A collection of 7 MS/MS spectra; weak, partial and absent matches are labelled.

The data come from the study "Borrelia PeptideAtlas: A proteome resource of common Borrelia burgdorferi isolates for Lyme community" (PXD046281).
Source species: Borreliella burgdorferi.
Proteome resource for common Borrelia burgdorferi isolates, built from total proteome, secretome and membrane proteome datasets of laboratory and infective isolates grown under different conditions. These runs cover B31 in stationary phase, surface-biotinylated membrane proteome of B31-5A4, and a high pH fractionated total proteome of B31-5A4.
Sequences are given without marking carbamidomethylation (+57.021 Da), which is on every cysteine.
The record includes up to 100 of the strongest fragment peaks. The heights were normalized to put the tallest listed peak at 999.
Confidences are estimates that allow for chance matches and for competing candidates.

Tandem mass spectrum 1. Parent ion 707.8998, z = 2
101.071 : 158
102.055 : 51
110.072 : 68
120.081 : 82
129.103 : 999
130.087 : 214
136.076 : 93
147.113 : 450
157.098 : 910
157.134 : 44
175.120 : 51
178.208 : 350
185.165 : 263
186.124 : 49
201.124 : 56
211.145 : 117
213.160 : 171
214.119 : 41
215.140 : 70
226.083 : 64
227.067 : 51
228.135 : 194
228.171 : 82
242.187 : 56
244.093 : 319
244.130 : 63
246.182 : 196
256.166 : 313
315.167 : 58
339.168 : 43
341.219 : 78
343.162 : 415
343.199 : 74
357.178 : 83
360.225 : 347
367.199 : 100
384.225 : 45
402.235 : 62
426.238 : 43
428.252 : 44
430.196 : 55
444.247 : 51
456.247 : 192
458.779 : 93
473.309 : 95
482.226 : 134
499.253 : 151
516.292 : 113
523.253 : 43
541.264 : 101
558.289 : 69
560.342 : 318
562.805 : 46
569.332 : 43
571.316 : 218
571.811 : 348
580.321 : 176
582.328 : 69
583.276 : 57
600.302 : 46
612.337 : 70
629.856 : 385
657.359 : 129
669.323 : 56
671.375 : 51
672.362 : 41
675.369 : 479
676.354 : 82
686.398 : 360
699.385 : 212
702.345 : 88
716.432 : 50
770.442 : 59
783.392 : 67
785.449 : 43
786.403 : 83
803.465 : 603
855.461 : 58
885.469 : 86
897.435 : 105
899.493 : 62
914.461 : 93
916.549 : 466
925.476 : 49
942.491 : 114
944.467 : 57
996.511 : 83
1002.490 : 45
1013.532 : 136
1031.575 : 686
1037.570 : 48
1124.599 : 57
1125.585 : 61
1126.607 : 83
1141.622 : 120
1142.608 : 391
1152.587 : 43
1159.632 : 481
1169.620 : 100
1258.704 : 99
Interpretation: [+42.0106]-LVQDIKDSINVK as its M+1 isotope - 0.99
Theoretical neutral mass: 1412.7875 Da; Bonds covered: 11 of 11
Annotation: 147.11 [y1+] | 246.18 [y2+] | 360.23 [y3+] | 473.31 [y4+] | 560.34 [y5+] | 675.37 [y6+] | 803.47 [y7+] | 402.24 [y7++] | 916.55 [y8+] | 458.78 [y8++] | 1031.58 [y9+] | 516.29 [y9++] | 1159.63 [y10+] | 580.32 [y10++] | 1258.70 [y11+] | 629.86 [y11++] | 129.10 [y1-H2O+] | 130.09 [y1-NH3+] | 228.17 [y2-H2O+] | 343.20 [y3-NH3+] | 657.36 [y6-H2O+] | 785.45 [y7-H2O+] | 1141.62 [y10-H2O+] | 1142.61 [y10-NH3+] | 571.32 [y10-H2O++] | 571.81 [y10-NH3++] | 186.12 [int NV-CO] | 201.12 [int SI] | 214.12 [int NV] | 228.14 [int VQ] | 242.19 [int IK] | 244.09 [int QD] | 244.13 [int KD] | 315.17 [int SIN] | 343.16 [int VQD] | 357.18 [int QDI] | 430.20 [int DSIN] | 444.25 [int IKDS] | 456.25 [int VQDI] | 101.07 [Imm-Q]

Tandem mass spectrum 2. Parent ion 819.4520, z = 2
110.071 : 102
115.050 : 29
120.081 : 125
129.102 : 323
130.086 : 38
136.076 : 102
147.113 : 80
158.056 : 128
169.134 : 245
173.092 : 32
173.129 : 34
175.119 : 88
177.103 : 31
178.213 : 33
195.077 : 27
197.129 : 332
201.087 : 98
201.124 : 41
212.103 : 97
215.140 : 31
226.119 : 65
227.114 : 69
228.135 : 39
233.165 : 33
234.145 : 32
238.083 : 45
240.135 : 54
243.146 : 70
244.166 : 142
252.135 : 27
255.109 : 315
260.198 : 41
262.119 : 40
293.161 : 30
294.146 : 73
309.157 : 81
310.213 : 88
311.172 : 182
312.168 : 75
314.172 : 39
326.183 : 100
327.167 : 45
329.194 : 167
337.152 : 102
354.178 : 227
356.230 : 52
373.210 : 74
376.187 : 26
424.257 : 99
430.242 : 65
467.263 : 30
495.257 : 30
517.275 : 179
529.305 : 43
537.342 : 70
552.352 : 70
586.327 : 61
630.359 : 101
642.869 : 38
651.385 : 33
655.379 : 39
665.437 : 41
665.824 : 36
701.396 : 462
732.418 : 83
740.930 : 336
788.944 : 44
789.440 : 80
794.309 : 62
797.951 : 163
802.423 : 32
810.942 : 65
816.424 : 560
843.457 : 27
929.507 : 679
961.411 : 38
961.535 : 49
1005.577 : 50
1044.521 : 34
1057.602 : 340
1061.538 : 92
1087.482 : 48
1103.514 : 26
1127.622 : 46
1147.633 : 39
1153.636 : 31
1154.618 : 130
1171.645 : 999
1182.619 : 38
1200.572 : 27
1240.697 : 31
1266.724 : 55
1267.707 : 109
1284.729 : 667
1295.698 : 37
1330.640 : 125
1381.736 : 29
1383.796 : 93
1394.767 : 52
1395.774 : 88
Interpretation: [+42.0106]-N[+0.9840]PVINKIDAISTPGR - 0.85 / anything else - 0.15
Theoretical neutral mass: 1636.8784 Da; Bonds covered: 13 of 14
Annotation: 175.12 [y1+] | 329.19 [y3+] | 430.24 [y4+] | 517.28 [y5+] | 630.36 [y6+] | 701.40 [y7+] | 816.42 [y8+] | 929.51 [y9+] | 1057.60 [y10+] | 529.31 [y10++] | 1171.65 [y11+] | 586.33 [y11++] | 1284.73 [y12+] | 642.87 [y12++] | 1383.80 [y13+] | 740.93 [y14++] | 312.17 [y3-NH3+] | 1153.64 [y11-H2O+] | 1154.62 [y11-NH3+] | 1266.72 [y12-H2O+] | 1267.71 [y12-NH3+] | 810.94 [prec-NH3++] | 169.13 [int PV-CO] | 173.13 [int IS-CO] | 197.13 [int PV] | 201.12 [int IS] | 228.14 [int IN] | 243.15 [int NK] | 310.21 [int PVI] | 356.23 [int INK] | 373.21 [int AIST] | 424.26 [int PVIN] | 552.35 [int PVINK] | 665.44 [int PVINKI]

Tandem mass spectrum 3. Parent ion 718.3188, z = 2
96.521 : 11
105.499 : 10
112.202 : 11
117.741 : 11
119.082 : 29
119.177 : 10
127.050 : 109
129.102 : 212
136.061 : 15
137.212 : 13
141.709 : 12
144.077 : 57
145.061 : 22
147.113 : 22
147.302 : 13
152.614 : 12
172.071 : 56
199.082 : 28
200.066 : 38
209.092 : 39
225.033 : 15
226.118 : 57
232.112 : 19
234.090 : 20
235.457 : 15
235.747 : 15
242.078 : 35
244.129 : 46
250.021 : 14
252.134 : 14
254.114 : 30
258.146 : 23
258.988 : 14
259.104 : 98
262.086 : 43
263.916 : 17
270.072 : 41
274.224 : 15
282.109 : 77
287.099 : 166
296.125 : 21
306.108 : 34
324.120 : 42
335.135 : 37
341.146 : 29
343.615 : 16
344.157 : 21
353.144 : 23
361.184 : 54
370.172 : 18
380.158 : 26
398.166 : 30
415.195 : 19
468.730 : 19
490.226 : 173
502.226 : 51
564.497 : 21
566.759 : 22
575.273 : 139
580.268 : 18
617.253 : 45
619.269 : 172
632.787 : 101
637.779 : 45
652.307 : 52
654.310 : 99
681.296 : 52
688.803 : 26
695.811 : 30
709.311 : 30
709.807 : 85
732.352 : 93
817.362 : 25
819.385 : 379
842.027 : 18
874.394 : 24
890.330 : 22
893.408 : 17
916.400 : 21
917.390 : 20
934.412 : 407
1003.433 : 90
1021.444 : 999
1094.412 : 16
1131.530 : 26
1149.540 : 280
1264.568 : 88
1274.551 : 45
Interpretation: no reliable match

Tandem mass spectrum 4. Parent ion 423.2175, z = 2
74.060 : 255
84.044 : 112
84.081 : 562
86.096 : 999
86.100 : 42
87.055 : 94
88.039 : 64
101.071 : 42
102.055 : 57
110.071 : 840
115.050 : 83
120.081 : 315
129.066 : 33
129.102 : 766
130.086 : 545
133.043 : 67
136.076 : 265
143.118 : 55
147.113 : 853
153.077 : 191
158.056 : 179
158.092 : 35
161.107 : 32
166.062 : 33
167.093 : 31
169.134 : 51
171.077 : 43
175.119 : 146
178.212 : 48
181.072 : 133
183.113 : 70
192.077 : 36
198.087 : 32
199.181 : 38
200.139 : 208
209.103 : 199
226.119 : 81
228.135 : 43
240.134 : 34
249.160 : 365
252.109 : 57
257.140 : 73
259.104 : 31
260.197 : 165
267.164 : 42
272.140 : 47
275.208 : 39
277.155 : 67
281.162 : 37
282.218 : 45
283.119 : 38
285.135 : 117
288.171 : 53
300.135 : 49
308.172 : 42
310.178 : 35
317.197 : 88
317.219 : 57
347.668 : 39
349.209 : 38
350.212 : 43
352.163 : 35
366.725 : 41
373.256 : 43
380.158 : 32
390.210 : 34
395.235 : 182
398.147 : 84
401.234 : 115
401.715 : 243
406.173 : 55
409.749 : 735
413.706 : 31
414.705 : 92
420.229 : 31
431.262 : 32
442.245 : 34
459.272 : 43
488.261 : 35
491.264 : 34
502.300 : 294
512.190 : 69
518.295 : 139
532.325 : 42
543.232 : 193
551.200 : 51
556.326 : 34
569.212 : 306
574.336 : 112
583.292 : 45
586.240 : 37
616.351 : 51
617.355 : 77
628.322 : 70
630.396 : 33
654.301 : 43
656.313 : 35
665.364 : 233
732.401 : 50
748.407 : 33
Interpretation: [+42.0106]-HFSNGIK as its M+1 isotope - 0.90
Theoretical neutral mass: 843.4239 Da; Bonds covered: 6 of 6
Annotation: 147.11 [y1+] | 260.20 [y2+] | 317.22 [y3+] | 431.26 [y4+] | 518.30 [y5+] | 665.36 [y6+] | 129.10 [y1-H2O+] | 130.09 [y1-NH3+] | 259.10 [int SNG] | 406.17 [int FSNG] | 84.08 [Imm-K-NH3] | 86.10 [Imm-L/I] | 87.06 [Imm-N] | 110.07 [Imm-H] | 120.08 [Imm-F]

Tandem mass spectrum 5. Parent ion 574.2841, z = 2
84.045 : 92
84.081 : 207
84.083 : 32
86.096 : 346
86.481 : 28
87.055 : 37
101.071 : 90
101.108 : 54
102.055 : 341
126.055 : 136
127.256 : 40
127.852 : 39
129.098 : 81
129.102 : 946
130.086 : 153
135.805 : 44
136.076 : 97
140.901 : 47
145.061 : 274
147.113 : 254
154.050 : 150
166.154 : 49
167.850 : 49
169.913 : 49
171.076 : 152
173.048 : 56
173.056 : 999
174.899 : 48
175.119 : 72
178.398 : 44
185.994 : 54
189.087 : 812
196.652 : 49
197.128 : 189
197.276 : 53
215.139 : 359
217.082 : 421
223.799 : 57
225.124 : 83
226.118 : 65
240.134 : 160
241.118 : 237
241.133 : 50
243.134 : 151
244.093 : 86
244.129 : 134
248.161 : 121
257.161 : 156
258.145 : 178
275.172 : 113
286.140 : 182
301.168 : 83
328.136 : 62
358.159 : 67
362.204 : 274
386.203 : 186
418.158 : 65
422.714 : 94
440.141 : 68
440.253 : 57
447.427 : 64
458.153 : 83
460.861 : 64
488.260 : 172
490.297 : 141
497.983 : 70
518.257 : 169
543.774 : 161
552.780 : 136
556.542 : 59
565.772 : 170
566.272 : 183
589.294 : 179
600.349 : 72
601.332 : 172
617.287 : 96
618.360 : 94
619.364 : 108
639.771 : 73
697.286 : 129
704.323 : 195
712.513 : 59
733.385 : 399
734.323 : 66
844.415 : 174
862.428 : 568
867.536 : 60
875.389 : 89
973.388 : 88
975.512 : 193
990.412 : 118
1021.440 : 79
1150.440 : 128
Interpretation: [+42.0106]-EIEDQKNTK as its M+1 isotope - 0.90
Theoretical neutral mass: 1145.5564 Da; Bonds covered: 8 of 8
Annotation: 147.11 [y1+] | 248.16 [y2+] | 362.20 [y3+] | 490.30 [y4+] | 618.36 [y5+] | 733.39 [y6+] | 862.43 [y7+] | 975.51 [y8+] | 488.26 [y8++] | 129.10 [y1-H2O+] | 130.09 [y1-NH3+] | 600.35 [y5-H2O+] | 601.33 [y5-NH3+] | 301.17 [y5-NH3++] | 844.42 [y7-H2O+] | 422.71 [y7-H2O++] | 358.16 [int IED] | 84.05 [Imm-E-H2O] | 84.08 [Imm-K-NH3] | 86.10 [Imm-L/I] | 87.06 [Imm-N] | 101.07 [Imm-Q] | 101.11 [Imm-K] | 102.06 [Imm-E] | 619.36 [y5+ M+1]

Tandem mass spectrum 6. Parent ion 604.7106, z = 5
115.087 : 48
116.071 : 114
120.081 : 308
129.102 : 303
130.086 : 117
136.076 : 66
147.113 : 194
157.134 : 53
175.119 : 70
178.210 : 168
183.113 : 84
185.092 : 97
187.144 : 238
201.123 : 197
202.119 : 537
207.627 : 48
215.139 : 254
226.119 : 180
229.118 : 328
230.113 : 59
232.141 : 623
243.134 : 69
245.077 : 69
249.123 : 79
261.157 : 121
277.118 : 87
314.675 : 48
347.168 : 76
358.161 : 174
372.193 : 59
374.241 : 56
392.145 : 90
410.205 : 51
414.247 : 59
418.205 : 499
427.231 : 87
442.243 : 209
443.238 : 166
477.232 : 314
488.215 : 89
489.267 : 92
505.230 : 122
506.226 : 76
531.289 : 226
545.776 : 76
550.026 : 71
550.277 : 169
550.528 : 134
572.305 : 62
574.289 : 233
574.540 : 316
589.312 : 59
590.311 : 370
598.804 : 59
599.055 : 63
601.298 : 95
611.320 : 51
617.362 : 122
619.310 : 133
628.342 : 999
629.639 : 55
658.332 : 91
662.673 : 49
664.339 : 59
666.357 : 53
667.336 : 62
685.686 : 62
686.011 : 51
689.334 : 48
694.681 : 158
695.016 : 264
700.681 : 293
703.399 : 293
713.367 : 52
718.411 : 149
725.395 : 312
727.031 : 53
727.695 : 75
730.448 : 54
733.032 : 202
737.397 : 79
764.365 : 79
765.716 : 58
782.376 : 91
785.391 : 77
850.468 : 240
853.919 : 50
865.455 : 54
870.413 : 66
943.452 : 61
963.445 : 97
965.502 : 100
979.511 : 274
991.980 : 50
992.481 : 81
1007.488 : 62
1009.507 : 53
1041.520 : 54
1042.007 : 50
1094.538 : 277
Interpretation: unknown

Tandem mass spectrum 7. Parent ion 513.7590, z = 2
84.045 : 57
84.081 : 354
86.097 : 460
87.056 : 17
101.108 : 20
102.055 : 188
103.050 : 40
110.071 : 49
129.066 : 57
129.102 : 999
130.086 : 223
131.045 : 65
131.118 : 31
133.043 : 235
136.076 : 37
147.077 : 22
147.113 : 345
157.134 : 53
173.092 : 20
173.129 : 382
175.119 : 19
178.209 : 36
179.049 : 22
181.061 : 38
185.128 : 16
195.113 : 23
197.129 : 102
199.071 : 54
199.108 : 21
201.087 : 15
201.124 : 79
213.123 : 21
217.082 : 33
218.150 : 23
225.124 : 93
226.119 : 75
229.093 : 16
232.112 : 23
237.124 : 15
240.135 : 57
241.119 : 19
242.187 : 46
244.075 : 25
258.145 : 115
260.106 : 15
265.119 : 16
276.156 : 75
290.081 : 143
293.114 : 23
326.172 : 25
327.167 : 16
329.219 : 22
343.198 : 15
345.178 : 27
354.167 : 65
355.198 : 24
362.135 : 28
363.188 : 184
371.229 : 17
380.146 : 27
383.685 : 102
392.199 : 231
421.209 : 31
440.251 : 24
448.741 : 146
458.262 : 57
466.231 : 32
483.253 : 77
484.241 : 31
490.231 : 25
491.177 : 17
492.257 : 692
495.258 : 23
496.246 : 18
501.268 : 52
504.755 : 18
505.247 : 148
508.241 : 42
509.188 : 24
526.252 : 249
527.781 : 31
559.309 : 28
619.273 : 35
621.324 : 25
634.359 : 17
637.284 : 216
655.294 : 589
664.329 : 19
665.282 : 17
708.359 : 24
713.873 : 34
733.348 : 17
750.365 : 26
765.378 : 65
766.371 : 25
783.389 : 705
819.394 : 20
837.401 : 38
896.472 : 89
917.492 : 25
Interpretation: [+42.0106]-SLKEYSEK as its M+1 isotope - 0.90
Theoretical neutral mass: 1024.5077 Da; Bonds covered: 7 of 7
Annotation: 147.11 [y1+] | 276.16 [y2+] | 363.19 [y3+] | 526.25 [y4+] | 655.29 [y5+] | 783.39 [y6+] | 392.20 [y6++] | 896.47 [y7+] | 448.74 [y7++] | 371.23 [b3+] | 750.37 [b6+] | 129.10 [y1-H2O+] | 130.09 [y1-NH3+] | 258.15 [y2-H2O+] | 345.18 [y3-H2O+] | 508.24 [y4-H2O+] | 637.28 [y5-H2O+] | 765.38 [y6-H2O+] | 383.69 [y6-NH3++] | 225.12 [b2-H2O+] | 733.35 [b6-NH3+] | 102.06 [a1+] | 199.07 [int SE-H2O] | 217.08 [int SE] | 242.19 [int LK] | 265.12 [int EY-CO] | 293.11 [int EY] | 362.14 [int EYS-H2O] | 380.15 [int EYS] | 421.21 [int KEY] | 509.19 [int EYSE] | 84.05 [Imm-E-H2O] | 84.08 [Imm-K-NH3] | 86.10 [Imm-L/I] | 101.11 [Imm-K] | 136.08 [Imm-Y] | 766.37 [y6-H2O+ M+1]